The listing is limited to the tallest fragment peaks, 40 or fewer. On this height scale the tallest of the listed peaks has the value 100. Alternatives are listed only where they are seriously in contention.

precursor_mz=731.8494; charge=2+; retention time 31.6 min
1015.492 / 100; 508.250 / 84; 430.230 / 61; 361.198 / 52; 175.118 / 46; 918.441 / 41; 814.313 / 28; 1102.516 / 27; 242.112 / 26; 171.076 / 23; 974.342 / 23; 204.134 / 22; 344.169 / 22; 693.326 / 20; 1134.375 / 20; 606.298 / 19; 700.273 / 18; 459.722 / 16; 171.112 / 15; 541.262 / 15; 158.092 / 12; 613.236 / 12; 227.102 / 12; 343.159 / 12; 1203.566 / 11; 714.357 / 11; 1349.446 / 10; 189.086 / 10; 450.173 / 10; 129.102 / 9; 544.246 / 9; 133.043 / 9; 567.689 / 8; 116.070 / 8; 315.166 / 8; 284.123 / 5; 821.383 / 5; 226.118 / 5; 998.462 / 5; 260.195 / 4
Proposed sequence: TSATSPPQSPGYNR (confidence 99%)
Modified residues: none
Precursor mass error: -0.4 ppm
Explained intensity: 54%
Backbone bonds with an ion: 9 of 13
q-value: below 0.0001
Source protein: LIM and SH3 domain protein Lasp,LIM zinc-binding domain-containing Nebulette,LIM and SH3 domain protein 1 (MEDL_34503, A0A8S3SQT2)
Residues: 186-199
Organism: Mytilus edulis
Residues whose order the peaks leave open: T1-S2, P10-N13
Peak annotations: 175.118 y1; 606.298 y5; 693.326 y6; 821.383 y7; 918.441 y8; 459.722 y8++; 1015.492 y9; 508.250 y9++; 1102.516 y10; 1203.566 y11; 189.086 b2; 158.092 y1-NH3; 998.462 y9-NH3; 171.076 b2-H2O; 242.112 b3-H2O; 343.159 b4-H2O; 226.118 internal PQ

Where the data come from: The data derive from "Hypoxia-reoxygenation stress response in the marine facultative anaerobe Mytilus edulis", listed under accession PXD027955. Sample source (organism): Mytilus edulis. Recorded for this sample: material: digestive gland mitochondria; extract: phosphoprotein enrichment; treatment: hypoxia-reoxygenation (10 min anoxia, 15 min reoxygenation). Proteins were cut into peptides with trypsin. Instrument = Q Exactive.